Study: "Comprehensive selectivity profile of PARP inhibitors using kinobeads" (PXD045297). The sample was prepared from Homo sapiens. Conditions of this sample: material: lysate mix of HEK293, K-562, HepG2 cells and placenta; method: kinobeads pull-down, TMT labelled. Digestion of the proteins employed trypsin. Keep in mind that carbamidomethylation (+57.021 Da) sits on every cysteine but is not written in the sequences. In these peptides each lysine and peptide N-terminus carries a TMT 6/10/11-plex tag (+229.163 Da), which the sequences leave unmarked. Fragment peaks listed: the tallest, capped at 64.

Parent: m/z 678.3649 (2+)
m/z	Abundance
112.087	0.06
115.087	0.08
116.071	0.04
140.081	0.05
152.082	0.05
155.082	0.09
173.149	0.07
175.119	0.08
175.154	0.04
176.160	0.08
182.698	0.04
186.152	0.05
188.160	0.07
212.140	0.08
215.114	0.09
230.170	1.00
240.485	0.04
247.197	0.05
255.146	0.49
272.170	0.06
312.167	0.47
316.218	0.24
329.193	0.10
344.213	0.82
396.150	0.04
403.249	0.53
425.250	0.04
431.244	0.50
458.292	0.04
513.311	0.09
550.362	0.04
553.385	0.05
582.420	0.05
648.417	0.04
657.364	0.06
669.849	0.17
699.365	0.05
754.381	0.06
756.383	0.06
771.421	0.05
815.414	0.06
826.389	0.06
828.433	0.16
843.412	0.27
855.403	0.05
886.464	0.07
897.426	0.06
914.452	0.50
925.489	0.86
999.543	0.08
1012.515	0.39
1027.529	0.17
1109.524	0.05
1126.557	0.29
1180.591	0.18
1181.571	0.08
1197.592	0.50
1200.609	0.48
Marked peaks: 230.170 = cleaved tag; 925.489 = y10; 344.213 = b1; 403.249 = a2; 431.244 = b2; 914.452 = b8; 255.146 = y2-NH3; 312.167 = y3-NH3; 1012.515 = y11; 843.412 = b7; 316.218 = a1; 1027.529 = b9; 669.849 = parent-NH3++; 828.433 = y9; 329.193 = y3; 155.082 = int(PG); 513.311 = y5; 175.119 = y1; 999.543 = a9; 886.464 = a8; 815.414 = a7; 756.383 = b6; 657.364 = y7; 112.087 = Imm-R-NH3; 754.381 = y8-NH3; 826.389 = b7-NH3; 272.170 = y2; 897.426 = b8-NH3; 771.421 = y8; 699.365 = b5; 425.250 = y4-NH3
Best candidate: NSPGNGSALGPR
Probability: 0.99
Runners-up: none close
Modifications: only the fixed ones
Monoisotopic mass: 1354.7156 Da
Precursor mass error: -0.3 ppm
Share of listed intensity explained: 74%
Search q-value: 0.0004
Source protein: TRAF2 and NCK-interacting protein kinase (TNIK, Q9UKE5)
Protein's organism: Homo sapiens